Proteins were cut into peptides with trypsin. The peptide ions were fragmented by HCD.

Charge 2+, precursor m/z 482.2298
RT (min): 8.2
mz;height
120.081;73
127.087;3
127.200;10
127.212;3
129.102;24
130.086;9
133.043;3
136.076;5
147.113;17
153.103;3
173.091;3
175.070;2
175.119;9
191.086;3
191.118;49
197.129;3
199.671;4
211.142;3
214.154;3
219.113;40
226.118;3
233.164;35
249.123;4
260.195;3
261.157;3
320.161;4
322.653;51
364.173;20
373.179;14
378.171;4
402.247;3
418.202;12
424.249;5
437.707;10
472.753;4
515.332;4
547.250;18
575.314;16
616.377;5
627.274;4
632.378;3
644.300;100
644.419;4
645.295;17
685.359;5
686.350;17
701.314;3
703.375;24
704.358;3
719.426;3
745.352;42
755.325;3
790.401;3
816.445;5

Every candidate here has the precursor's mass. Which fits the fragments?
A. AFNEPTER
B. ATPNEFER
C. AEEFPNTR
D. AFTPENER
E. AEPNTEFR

D
Match counts for b and y ions: 4 for A, 2 for B, 1 for C, 9 for D and 1 for E.

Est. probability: 0.98
Peak labels: 120.081 (Imm-F) | 175.119 (y1) | 191.118 (a2) | 219.113 (b2) | 249.123 (int FT) | 320.161 (b3) | 322.653 (y5++) | 364.173 (y6-H2O++) | 373.179 (y6++) | 418.202 (y3) | 437.707 (y7-H2O++) | 547.250 (y4) | 627.274 (y5-NH3) | 644.300 (y5) | 745.352 (y6)